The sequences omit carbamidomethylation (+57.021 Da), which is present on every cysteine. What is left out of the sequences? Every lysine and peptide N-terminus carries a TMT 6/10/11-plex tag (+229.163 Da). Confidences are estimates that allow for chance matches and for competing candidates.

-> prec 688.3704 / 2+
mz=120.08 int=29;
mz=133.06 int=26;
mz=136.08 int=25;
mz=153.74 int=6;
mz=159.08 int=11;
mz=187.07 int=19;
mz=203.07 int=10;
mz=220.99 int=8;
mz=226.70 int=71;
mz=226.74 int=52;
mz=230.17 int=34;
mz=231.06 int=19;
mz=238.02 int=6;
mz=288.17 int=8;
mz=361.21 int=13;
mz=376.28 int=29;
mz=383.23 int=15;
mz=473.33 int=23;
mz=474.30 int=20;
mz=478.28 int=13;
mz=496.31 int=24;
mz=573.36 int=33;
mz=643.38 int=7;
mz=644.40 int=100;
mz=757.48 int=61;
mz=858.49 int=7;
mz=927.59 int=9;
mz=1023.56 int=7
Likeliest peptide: MLVALLGEDDA
Match confidence: near certain
PTMs: only the fixed ones
Elemental formula: C57[13C]4H103N12[15N]O20S
Theoretical neutral mass: 1374.7268 Da
Mass error: -0.4 ppm
Bond coverage: 6 of 10
Neutral mass: 1374.726 Da
Order not fixed by the main ion series: L6-G7, E8-A11
Peaks accounted for:
y2-H2O	187.07
intact tag	230.17
b1	361.21
b2	474.30
b3	573.36
b4	644.40
b5	757.48
b7	927.59

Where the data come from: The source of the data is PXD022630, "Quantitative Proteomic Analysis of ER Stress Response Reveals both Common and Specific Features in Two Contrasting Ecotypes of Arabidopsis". In terms of species, the sample is from Arabidopsis thaliana. The study compares the proteome response to endoplasmic reticulum stress, induced by tunicamycin, in seedlings of two Arabidopsis ecotypes (Col and Ler) differing in stress sensitivity, with a bzip28 bzip60 double mutant in the Col background as a further control. Untreated and treated seedlings were analysed in three biological replicates using TMT isobaric labelling, so each run holds a mix of conditions. Experimental condition: material: whole seedlings. Digestion was done with trypsin. Run on Q Exactive, fragmented with HCD.